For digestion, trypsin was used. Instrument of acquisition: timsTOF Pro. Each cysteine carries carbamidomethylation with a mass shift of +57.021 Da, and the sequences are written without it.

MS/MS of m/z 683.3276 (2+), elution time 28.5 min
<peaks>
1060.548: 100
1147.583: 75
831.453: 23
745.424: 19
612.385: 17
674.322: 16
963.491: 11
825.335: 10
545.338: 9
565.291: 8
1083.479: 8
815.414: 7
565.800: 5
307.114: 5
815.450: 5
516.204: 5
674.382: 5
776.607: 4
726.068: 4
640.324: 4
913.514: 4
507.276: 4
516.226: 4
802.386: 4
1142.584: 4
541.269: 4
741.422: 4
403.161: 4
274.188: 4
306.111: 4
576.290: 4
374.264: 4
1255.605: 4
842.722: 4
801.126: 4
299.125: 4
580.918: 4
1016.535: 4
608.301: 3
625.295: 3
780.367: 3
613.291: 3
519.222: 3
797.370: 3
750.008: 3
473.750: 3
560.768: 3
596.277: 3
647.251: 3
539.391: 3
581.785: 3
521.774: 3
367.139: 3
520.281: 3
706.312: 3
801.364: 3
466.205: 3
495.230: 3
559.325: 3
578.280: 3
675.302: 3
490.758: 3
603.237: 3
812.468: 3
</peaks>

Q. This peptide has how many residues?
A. A total of 13 residues.

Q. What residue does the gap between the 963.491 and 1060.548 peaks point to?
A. Subtraction gives 97.057, which matches the residue mass of proline (P) (97.053).

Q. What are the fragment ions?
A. y2 +VR 274.188 | y5 +ATV 545.338 | y6 +E 674.382 | y7 +A 745.424 | y9 +MS 963.491 | y10 +P 1060.548 | y11 +S 1147.583 | b3 +SMS 306.111 | b4 +P 403.161 | y8-17 815.414 | y10-18^2+ 521.774 | y11-18^2+ 565.291 | b6-18 603.237 | p-18^2+ 674.322

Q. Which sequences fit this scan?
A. SMSPMSAEATVVR, probability 99%